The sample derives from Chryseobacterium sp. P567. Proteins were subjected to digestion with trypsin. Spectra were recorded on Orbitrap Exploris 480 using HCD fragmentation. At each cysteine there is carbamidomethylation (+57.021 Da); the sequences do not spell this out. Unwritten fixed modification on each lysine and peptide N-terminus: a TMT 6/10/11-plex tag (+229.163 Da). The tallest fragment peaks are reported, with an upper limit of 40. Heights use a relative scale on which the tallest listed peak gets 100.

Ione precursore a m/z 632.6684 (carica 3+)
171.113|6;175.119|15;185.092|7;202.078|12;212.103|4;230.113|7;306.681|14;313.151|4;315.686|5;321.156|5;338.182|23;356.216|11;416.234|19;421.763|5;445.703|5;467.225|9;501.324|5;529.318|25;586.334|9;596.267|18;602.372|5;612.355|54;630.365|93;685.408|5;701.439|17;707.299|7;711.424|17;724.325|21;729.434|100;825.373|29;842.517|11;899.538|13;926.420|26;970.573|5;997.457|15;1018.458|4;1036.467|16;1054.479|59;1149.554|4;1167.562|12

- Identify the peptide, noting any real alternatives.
  GEITVIGATTQEEYR (99%)

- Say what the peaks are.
  internal IG at 171.11; y1 at 175.12; internal TQ-H2O at 212.10; internal TQ at 230.11; y2-NH3 at 321.16; y2 at 338.18; b2 at 416.23; y3 at 467.23; a3 at 501.32; b3 at 529.32; y4 at 596.27; a4 at 602.37; b4-H2O at 612.36; b4 at 630.37; a5 at 701.44; y5-NH3 at 707.30; b5-H2O at 711.42; y5 at 724.33; b5 at 729.43; y6 at 825.37; b6 at 842.52; b7 at 899.54; y7 at 926.42; b8 at 970.57; y8 at 997.46; y9-H2O at 1036.47; y9 at 1054.48; y10-H2O at 1149.55; y10 at 1167.56

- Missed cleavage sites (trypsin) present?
  The peptide contains none.

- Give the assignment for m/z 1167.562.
  m/z: 1167.562 | Ion: y10 | Description: the last 10 residues (IGATTQEEYR), charge 1+

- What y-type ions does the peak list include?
  y1, y2, y3, y4, y5, y6, y7, y8, y9 and y10.

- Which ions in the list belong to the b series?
  b2, b3, b4, b5, b6, b7 and b8.